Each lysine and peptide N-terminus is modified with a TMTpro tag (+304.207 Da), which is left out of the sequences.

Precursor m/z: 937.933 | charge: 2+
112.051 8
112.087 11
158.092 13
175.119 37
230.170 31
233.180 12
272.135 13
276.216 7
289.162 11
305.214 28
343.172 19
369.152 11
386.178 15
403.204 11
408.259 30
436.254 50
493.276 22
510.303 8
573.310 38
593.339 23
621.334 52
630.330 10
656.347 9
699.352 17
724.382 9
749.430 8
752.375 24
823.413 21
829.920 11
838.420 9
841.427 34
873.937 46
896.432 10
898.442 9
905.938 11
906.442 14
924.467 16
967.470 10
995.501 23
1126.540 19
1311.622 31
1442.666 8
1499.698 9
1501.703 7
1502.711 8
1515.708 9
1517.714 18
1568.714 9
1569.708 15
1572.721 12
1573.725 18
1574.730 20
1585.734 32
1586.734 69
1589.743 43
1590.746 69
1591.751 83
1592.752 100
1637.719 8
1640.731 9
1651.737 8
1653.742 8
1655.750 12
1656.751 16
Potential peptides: {"MGQMAM[Oxidation]GGAM[Oxidation]GINNR": "99%"}
Molecular formula: C67[13C]7H128N22[15N]2O24S4 | Intensity explained: 36% | Bond coverage: 9 of 14 | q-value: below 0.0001 | Protein: Non-POU domain-containing octamer-binding protein (NONO, Q15233) | Residues: 384-398 | Taxon: Homo sapiens | Neutral mass: 1873.851 Da | Order taken from the database: M6-M10, G11-I12
Peak identities: b3 = 621.334; b1 = 436.254; y5 = 573.310; y1 = 175.119; y9-CH4SO = 841.427; a1 = 408.259; intact tag = 305.214; b4 = 752.375; a3 = 593.339; b2 = 493.276; b5 = 823.413; b13-H2O iso1 = 1569.708; y3-NH3 = 386.178; prec-CH4SO^2 iso1 = 906.442; y1-NH3 = 158.092; y2-NH3 = 272.135; y3 = 403.204; prec-CH4SO^2 = 905.938; y2 = 289.162; R-NH3 immonium = 112.087; y6-CH4SO = 656.347; b13-H2O = 1568.714; a4 = 724.382

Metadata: The sample was taken from Homo sapiens. The peptides result from digestion with trypsin. Instrument = Orbitrap Exploris 480; fragmentation = HCD.